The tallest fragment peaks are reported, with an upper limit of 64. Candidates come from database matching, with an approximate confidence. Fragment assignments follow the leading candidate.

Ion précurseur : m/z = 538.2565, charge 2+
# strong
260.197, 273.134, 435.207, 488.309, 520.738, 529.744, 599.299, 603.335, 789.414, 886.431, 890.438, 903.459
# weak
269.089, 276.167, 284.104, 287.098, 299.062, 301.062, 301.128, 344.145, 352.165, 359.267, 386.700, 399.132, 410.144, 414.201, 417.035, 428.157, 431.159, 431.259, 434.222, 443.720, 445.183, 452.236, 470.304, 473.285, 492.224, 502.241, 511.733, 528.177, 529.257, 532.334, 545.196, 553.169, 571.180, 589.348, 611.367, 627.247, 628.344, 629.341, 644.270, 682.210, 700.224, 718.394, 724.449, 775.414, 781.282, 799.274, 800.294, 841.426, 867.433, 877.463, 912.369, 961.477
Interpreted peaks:
260.197  y2
359.267  y3
488.309  y4
603.335  y5
789.414  y6
903.459  y7
452.236  y7 2+
287.098  b3
386.700  y6-NH3 2+
886.431  y7-NH3
443.720  y7-NH3 2+
269.089  b3-H2O
571.180  b5-NH3
700.224  b6-NH3
912.369  b8-NH3
529.257  p-H2O 2+
529.744  p-NH3 2+
273.134  internal-NW-CO
301.128  internal-NW
344.145  internal-DEV
431.159  internal-WDE
545.196  internal-NWDE
Match: GDNWDEVIK (99%)
Mods: none
Formula: C47H70N12O17
Theoretical neutral mass: 1074.4982 Da
Explained intensity: 55%
Bonds covered: 6 of 8
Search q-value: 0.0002

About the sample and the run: Organism of origin: Myxococcus xanthus DK 1622. Conditions of this sample: strain: DK1622 background; material: cells. Digestion protease: trypsin. Instrument: Orbitrap Exploris 480, HCD.